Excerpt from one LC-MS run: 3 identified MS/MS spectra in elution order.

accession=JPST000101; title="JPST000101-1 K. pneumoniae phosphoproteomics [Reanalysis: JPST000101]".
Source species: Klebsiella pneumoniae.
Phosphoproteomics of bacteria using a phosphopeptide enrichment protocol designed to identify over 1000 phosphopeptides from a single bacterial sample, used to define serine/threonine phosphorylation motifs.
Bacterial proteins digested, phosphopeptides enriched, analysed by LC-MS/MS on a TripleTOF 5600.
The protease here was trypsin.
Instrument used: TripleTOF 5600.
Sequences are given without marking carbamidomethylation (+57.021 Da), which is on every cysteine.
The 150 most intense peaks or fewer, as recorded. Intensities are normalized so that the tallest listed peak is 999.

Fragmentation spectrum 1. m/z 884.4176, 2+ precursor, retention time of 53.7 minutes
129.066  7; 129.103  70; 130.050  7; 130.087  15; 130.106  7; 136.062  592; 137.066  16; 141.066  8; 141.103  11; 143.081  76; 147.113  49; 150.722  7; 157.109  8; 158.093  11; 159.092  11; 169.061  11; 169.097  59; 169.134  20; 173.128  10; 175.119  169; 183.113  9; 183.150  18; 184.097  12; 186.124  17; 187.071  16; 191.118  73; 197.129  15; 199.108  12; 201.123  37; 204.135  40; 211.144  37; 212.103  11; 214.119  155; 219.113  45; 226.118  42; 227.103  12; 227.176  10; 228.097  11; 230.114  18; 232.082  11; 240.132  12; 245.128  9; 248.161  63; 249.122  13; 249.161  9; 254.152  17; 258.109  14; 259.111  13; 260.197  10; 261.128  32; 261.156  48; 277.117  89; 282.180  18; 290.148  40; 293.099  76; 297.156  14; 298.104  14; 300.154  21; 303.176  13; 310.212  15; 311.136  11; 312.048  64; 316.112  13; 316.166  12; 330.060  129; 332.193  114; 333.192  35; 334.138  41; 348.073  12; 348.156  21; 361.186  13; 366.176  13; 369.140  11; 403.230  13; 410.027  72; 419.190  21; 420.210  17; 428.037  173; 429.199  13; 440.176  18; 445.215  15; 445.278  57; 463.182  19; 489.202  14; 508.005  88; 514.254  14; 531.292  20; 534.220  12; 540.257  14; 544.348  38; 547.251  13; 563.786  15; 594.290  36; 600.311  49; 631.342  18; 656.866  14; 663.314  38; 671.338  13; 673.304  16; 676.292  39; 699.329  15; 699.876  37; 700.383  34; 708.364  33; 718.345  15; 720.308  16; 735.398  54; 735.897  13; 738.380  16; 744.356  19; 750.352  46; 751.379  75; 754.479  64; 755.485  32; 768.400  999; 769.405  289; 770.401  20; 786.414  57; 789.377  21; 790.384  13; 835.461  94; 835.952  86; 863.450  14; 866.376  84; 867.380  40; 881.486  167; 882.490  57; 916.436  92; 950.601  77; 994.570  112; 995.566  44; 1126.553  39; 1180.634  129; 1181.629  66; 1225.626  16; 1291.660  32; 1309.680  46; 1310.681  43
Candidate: AAAFEGELIPAS(ph)QIDR
Conf.: 0.99
Runners-up: none
Precursor error: -1.9 ppm
Share of listed intensity explained: 44%
Bonds covered: 11 of 15
Organism: Klebsiella pneumoniae
Ions assigned:
* 143.081 = b2
* 157.109 = y1-H2O
* 158.093 = y1-NH3
* 175.119 = y1
* 186.124 = a3
* 214.119 = b3
* 282.180 = internal IPA
* 290.148 = y2
* 298.104 = internal EGE-H2O
* 300.154 = internal GEL
* 316.112 = internal EGE
* 333.192 = a4
* 334.138 = internal FEG
* 348.156 = internal AFE
* 361.186 = b4
* 403.230 = y3
* 419.190 = internal AAFE
* 429.199 = internal EGEL
* 463.182 = internal FEGE
* 531.292 = y4
* 547.251 = b6
* 600.311 = y5-H3PO4
* 676.292 = b7
* 768.400 = y7-H3PO4
* 769.405 = y7-H3PO4 isotope
* 770.401 = y7-H3PO4 2nd isotope
* 789.377 = b8
* 790.384 = b8 isotope
* 866.376 = y7
* 867.380 = y7 isotope
* 881.486 = y8-H3PO4
* 882.490 = y8-H3PO4 isotope
* 994.570 = y9-H3PO4
* 995.566 = y9-H3PO4 isotope
* 1180.634 = y11-H3PO4
* 1181.629 = y11-H3PO4 isotope
* 1309.680 = y12-H3PO4
* 1310.681 = y12-H3PO4 isotope

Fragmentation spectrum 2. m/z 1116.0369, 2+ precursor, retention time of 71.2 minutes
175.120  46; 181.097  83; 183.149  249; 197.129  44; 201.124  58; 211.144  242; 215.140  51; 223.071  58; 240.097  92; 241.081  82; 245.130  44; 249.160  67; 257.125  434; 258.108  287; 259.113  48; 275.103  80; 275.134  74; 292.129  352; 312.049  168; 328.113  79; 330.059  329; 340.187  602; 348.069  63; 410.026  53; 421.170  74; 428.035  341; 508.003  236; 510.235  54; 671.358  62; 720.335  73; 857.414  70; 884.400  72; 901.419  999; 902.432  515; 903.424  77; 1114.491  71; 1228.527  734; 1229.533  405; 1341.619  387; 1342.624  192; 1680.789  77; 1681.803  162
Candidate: RFTFFSDPDDLPLEIYQQ
Conf.: 0.90
Runners-up: none
Precursor error: +0.4 ppm
Share of listed intensity explained: 54%
Bonds covered: 5 of 17
Ions assigned:
* 257.125 = y2-H2O
* 258.108 = y2-NH3
* 259.113 = y2-NH3 isotope
* 275.134 = y2
* 328.113 = internal DPD
* 340.187 = internal PLE
* 421.170 = y3-NH3
* 884.400 = b7-NH3
* 901.419 = b7
* 1228.527 = b10
* 1229.533 = b10 isotope
* 1341.619 = b11
* 1342.624 = b11 isotope
* 1680.789 = b14

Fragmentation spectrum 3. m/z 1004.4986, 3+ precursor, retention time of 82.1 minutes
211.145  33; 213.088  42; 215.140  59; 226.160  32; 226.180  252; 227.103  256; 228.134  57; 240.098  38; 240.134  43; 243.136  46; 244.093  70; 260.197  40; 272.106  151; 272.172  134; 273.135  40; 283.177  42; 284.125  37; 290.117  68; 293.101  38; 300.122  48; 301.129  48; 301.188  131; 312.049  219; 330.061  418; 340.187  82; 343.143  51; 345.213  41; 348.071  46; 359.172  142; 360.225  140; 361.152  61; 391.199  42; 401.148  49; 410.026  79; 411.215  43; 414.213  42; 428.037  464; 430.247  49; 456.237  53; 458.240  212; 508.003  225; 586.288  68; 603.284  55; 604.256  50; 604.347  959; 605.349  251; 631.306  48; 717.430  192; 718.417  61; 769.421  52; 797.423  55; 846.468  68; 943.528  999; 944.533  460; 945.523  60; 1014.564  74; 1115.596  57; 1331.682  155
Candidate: MASAIETGMVYINWLTDTAPELPFGGVK
Conf.: 0.90
Runners-up: none
Precursor error: -2.7 ppm
Share of listed intensity explained: 61%
Bonds covered: 10 of 27
Ions assigned:
* 211.145 = internal LP
* 215.140 = internal LT
* 227.103 = internal PE
* 228.134 = internal IN
* 243.136 = internal IE
* 272.106 = b3-H2O
* 273.135 = internal NW-CO
* 290.117 = b3
* 301.129 = internal NW
* 340.187 = internal PEL
* 343.143 = b4-H2O
* 359.172 = internal PFGG
* 360.225 = y4
* 361.152 = b4
* 391.199 = internal YIN
* 414.213 = internal INW
* 458.240 = internal PFGGV
* 603.284 = b6
* 604.347 = y6
* 605.349 = y6 isotope
* 717.430 = y7
* 846.468 = y8
* 943.528 = y9
* 944.533 = y9 isotope
* 1014.564 = y10
* 1331.682 = y13